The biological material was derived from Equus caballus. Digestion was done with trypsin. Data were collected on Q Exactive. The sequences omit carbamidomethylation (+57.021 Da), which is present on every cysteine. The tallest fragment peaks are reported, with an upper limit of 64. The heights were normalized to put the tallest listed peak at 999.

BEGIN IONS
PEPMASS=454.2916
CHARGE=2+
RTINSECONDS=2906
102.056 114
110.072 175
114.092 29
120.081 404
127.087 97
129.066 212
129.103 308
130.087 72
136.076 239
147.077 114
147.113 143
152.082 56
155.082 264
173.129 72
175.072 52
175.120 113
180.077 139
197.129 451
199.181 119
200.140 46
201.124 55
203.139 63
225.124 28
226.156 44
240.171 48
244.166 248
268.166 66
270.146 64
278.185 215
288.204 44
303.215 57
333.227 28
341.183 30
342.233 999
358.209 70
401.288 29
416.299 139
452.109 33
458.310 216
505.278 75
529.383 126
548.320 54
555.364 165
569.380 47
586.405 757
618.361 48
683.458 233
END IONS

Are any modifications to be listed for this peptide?
Yes, the following: cyclisation to pyroglutamate on the N-terminus.

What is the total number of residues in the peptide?
It has 8 residues.

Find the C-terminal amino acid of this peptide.
That is lysine (K).

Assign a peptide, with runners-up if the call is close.
* [-17.0265]-QIPGLIRK - 99%

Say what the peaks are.
PG-CO internal at 127.087, y1-H2O at 129.103, y1-NH3 at 130.087, y1 at 147.113, PG internal at 155.082, a2 at 197.129, b2 at 225.124, IPG internal at 268.166, y2 at 303.215, y6²⁺ at 342.233, y3 at 416.299, y4 at 529.383, y5-NH3 at 569.380, y5 at 586.405, y6 at 683.458

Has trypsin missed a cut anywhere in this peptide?
1: after R7.

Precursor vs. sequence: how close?
Error in ppm: +3.9 (calculated m/z 454.2898).